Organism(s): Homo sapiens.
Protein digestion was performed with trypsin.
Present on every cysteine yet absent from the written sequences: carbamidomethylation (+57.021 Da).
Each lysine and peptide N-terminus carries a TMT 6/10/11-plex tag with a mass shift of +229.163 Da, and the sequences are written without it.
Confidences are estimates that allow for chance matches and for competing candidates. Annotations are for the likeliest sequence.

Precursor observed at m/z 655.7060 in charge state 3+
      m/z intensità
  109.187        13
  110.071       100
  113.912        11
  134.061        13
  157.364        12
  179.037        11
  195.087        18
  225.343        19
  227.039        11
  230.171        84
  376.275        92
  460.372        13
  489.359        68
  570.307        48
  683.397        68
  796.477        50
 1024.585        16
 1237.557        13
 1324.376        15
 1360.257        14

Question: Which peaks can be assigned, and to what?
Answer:
ion	m/z
Imm-H	110.07
int(GH)	195.09
tag ion	230.17
y1	376.28
y2	489.36
b3	570.31
b4	683.40
b5	796.48
b7	1024.59

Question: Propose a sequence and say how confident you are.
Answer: PENILLDEEGHIK, confident, 99%

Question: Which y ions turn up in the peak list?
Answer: y1 and y2.